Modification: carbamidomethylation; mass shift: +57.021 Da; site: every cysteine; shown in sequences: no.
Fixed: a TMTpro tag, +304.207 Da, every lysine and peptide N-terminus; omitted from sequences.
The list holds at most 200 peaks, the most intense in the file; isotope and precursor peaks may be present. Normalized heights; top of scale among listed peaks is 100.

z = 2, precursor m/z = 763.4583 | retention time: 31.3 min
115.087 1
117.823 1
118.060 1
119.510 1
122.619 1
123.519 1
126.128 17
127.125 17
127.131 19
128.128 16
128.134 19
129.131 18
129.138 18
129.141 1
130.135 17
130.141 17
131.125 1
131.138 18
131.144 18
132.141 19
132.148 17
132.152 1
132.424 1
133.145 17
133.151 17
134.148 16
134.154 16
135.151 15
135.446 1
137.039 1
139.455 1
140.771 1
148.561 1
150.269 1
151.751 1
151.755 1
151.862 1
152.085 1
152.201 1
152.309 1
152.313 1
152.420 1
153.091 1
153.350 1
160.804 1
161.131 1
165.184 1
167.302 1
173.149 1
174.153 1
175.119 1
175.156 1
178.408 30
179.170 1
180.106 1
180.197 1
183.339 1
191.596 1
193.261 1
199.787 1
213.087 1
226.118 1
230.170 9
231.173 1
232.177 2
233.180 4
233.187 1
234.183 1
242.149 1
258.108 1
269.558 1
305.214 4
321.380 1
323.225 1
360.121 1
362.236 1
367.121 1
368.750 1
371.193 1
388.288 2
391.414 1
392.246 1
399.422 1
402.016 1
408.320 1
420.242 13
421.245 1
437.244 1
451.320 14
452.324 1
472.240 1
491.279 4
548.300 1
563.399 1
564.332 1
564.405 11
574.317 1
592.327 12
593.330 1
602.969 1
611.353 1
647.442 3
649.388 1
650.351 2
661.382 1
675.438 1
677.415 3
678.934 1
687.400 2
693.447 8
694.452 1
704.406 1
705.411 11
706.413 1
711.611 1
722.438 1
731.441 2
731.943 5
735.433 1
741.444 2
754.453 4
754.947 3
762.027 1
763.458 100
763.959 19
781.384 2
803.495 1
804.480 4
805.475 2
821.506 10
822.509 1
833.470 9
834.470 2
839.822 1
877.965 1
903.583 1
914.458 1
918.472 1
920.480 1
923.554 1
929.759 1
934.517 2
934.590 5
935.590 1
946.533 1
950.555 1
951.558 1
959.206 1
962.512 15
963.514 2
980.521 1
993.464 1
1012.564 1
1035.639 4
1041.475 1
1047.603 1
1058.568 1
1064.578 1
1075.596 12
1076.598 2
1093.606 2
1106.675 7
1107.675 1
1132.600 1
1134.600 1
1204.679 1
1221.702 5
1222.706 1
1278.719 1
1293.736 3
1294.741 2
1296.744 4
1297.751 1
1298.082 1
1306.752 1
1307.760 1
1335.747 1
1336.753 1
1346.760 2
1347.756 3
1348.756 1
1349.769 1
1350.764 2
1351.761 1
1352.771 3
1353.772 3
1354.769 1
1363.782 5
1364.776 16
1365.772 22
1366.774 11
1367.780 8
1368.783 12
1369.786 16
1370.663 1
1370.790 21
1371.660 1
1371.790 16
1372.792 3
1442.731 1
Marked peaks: 126.128 (reporter) | 127.125 (reporter) | 127.131 (reporter) | 128.128 (reporter) | 128.134 (reporter) | 129.131 (reporter) | 129.138 (reporter) | 129.141 (reporter) | 130.135 (reporter) | 130.141 (reporter) | 131.138 (reporter) | 131.144 (reporter) | 132.141 (reporter) | 132.148 (reporter) | 132.152 (reporter) | 133.145 (reporter) | 133.151 (reporter) | 134.148 (reporter) | 134.154 (reporter) | 135.151 (reporter) | 305.214 (tag ion) | 371.193 (int. IQE) | 392.246 (a1) | 420.242 (b1) | 421.245 (b1 iso1) | 451.320 (y1) | 452.324 (y1 iso1) | 472.240 (int. TIQE) | 491.279 (b2) | 564.332 (a3) | 564.405 (y2) | 574.317 (b3-18) | 592.327 (b3) | 593.330 (b3 iso1) | 675.438 (y3-18) | 677.415 (a4) | 687.400 (b4-18) | 693.447 (y3) | 694.452 (y3 iso1) | 705.411 (b4) | 706.413 (b4 iso1) | 754.453 (p-18^2+) | 763.458 (p^2+) | 763.959 (p^2+ iso1) | 803.495 (y4-18) | 804.480 (y4-17) | 805.475 (a5) | 821.506 (y4) | 822.509 (y4 iso1) | 833.470 (b5) | 834.470 (b5 iso1) | 934.517 (a6) | 934.590 (y5) | 935.590 (y5 iso1) | 962.512 (b6) | 963.514 (b6 iso1) | 1035.639 (y6) | 1047.603 (a7) | 1058.568 (b7-17) | 1075.596 (b7) | 1076.598 (b7 iso1) | 1106.675 (y7) | 1107.675 (y7 iso1)
Ranked matches:
- DATIQELK (confidence 99%)
Mods: only the fixed ones
Monoisotopic mass: 1524.9009 Da
Protein match: Tuftelin (TUFT1, Q9NNX1)
Position in protein: 320-327
Species: Homo sapiens
Observed mass: 1524.902 Da
Stretches of unproven order: none

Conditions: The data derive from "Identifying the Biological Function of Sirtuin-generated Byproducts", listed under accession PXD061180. Sample: Homo sapiens. Experimental condition: strain: HCT116; material: cell lysate; extract: soluble fraction after 48-58 °C heat gradient; multiplexed treatments: water control, O-acetyl-ADP-ribose, ADP-ribose, nicotinamide, NAD, AMP (1 mM each). The peptides result from digestion with trypsin. The spectra come from Orbitrap Fusion Lumos, and fragmentation was by HCD.